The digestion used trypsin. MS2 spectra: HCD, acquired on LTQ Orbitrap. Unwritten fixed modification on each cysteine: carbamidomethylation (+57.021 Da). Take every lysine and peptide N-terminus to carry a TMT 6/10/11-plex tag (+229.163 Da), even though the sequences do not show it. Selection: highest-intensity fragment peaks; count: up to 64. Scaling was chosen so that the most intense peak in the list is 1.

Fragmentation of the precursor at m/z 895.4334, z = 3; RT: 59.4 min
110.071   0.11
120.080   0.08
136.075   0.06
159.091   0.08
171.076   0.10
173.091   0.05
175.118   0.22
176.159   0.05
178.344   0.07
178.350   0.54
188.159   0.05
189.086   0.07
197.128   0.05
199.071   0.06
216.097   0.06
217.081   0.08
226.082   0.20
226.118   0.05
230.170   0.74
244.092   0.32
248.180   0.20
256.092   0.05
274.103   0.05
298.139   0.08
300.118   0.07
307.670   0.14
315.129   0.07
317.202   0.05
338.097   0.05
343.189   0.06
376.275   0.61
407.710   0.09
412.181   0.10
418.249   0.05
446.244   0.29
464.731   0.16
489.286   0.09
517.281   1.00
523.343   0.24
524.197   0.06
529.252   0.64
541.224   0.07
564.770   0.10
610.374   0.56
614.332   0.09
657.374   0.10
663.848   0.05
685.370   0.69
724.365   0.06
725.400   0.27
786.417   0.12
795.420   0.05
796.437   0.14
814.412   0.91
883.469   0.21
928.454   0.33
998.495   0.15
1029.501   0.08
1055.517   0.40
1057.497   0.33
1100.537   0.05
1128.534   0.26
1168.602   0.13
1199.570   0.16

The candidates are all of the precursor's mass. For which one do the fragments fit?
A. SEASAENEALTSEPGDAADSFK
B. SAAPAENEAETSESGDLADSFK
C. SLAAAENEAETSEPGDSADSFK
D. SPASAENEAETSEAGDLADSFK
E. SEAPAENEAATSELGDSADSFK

The answer is SEAPAENEAATSELGDSADSFK, option E. b and y ions matched to peaks: 8 for A, 8 for B, 9 for C, 6 for D and 19 for E.

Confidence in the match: very strong, 99%
Ion assignments: 120.080 = immonium F, 171.076 = int(TS-H2O), 173.091 = int(AT), 189.086 = int(TS), 199.071 = int(SE-H2O), 216.097 = int(EN-CO), 217.081 = int(SE), 226.082 = int(EN-H2O), 230.170 = tag ion, 244.092 = int(EN), 256.092 = int(DSA-H2O), 274.103 = int(DSA), 298.139 = int(EAP), 315.129 = int(AEN), 317.202 = b(1), 376.275 = y(1), 412.181 = int(PAEN), 418.249 = a(2), 446.244 = b(2), 489.286 = a(3), 517.281 = b(3), 523.343 = y(2), 541.224 = int(PAENE), 610.374 = y(3), 614.332 = b(4), 657.374 = a(5), 685.370 = b(5), 725.400 = y(4), 786.417 = a(6), 796.437 = y(5), 814.412 = b(6), 883.469 = y(6), 928.454 = b(7), 998.495 = y(7), 1029.501 = a(8), 1055.517 = y(8), 1057.497 = b(8), 1100.537 = a(9), 1128.534 = b(9), 1168.602 = y(9), 1199.570 = b(10)